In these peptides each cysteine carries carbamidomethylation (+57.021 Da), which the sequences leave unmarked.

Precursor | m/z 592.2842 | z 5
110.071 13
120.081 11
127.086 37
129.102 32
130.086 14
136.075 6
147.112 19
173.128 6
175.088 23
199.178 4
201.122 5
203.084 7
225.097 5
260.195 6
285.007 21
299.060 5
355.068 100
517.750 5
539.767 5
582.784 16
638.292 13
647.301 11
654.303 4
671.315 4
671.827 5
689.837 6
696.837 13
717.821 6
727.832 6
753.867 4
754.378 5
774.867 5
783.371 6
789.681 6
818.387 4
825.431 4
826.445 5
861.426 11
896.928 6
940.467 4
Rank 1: AMVSSHSAGHSLASELVESHDGHEEIIK
P(correct): 0.90
Monoisotopic mass: 2956.3985 Da; Intensity explained: 43%; Bonds covered: 10 of 27; From protein: Tuftelin (TUFT1, Q9NNX1); Protein positions: 52-79; Organism: Homo sapiens; Precursor neutral mass: 2956.385 Da
Fragment ions:
110.071 13 imm. H
120.081 11 unknown
127.086 37 unknown
129.102 32 y(1)-18
130.086 14 y(1)-17
136.075 6 unknown
147.112 19 y(1)
173.128 6 unknown
175.088 23 a(2)
199.178 4 unknown
201.122 5 unknown
203.084 7 b(2)
225.097 5 unknown
260.195 6 y(2)
285.007 21 unknown
299.060 5 unknown
355.068 100 unknown
517.750 5 unknown
539.767 5 unknown
582.784 16 y(10)(2+)
638.292 13 y(11)-18(2+)
647.301 11 y(11)(2+)
654.303 4 unknown
671.315 4 unknown
671.827 5 unknown
689.837 6 unknown
696.837 13 y(12)(2+)
717.821 6 b(15)-18(2+)
727.832 6 unknown
753.867 4 unknown
754.378 5 unknown
774.867 5 unknown
783.371 6 b(16)(2+)
789.681 6 unknown
818.387 4 unknown
825.431 4 y(7)
826.445 5 unknown
861.426 11 y(15)(2+)
896.928 6 y(16)(2+)
940.467 4 y(8)

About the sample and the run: Species of origin: Homo sapiens. Peptides were fragmented with HCD.